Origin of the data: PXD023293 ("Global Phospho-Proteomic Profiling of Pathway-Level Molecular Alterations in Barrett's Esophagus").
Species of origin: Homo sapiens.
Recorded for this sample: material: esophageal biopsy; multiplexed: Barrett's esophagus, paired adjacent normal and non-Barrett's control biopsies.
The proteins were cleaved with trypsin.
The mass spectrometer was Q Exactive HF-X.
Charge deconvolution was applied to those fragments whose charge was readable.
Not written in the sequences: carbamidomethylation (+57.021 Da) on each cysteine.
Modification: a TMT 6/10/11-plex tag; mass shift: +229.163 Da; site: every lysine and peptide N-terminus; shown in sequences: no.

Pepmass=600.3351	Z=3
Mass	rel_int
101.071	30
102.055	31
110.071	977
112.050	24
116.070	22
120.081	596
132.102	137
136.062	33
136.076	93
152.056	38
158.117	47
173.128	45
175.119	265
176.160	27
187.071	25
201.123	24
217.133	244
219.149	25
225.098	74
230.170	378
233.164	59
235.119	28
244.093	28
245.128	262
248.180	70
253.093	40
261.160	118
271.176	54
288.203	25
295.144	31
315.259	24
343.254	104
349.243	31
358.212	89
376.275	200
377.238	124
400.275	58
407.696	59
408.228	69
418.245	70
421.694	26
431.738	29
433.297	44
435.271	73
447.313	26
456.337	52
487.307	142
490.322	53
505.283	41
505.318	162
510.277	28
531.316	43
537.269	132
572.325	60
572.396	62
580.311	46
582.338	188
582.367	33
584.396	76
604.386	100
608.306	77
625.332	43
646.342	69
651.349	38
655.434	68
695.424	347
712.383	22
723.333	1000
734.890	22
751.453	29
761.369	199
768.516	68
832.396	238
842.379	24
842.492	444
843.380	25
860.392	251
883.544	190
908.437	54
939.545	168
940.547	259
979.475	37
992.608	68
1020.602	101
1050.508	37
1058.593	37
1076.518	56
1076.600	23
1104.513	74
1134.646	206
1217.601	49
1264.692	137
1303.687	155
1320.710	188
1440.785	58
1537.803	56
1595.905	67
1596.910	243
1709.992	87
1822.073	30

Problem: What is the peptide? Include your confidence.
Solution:
1. LIQAIDHNEGFSLI: confident, 99%

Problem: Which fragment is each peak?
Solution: {"101.07": "immonium Q", "102.06": "immonium E", "110.07": "immonium H", "120.08": "immonium F", "132.10": "y1", "230.17": "intact tag", "315.26": "a1", "343.25": "b1", "456.34": "b2", "584.40": "b3", "608.31": "y11^2", "655.43": "b4", "768.52": "b5", "883.54": "b6", "992.61": "a7", "1020.60": "b7", "1134.65": "b8", "1303.69": "b10-NH3", "1320.71": "b10"}

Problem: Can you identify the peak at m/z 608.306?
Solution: The signal at m/z 608.306 corresponds to y11^2, namely the last 11 residues (AIDHNEGFSLI), charge 2+.

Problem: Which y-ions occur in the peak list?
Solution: y1 and y11.

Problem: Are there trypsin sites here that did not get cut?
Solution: None were missed.